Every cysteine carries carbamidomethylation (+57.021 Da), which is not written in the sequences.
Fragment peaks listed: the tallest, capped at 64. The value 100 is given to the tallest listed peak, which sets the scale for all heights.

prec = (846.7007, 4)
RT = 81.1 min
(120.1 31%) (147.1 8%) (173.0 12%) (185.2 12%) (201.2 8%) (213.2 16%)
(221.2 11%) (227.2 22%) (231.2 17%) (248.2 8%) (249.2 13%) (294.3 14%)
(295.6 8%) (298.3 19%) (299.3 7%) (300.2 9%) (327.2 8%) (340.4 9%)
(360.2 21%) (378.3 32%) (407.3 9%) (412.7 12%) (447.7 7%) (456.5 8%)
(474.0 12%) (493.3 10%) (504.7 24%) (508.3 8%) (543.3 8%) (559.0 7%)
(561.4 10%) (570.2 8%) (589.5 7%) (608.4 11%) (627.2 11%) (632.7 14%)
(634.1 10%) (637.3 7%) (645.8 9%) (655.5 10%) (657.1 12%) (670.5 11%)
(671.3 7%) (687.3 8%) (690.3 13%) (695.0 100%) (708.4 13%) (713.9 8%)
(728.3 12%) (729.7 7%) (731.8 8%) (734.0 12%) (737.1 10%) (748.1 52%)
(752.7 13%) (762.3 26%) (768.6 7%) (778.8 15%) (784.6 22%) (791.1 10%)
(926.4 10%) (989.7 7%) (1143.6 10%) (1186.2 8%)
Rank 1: FTFPDPPPLSPPVLGLHGVTFGYEGQKPLFK via the M+1 peak
Assignment confidence: low
Alternatives: FTFPDPPPLSPPVLGLHGVTFGYEGQ(deam)KPLFK (very low)
Observed mass: 3382.774 Da (M+1 peak)
Fragment matches, assuming the first: 378.3 is b3-H2O | 120.1 is imm(F) | 762.3 is y21^3 | 231.2 is b2-H2O | 632.7 is y5 | 294.3 is y2 | 249.2 is b2 | 474.0 is y8^2 | 608.4 is b5 | 627.2 is y17^3 | 221.2 is a2 | 493.3 is b4 | 407.3 is y3 | 1186.2 is y22^2 | 147.1 is y1

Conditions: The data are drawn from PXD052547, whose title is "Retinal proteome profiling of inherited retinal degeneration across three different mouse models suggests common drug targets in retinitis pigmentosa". Source organism: Mus musculus. Cleavage enzyme: trypsin. The measurements used Orbitrap Fusion Lumos as the mass spectrometer and HCD for fragmentation. Fragment tolerance: 0.5 m/z.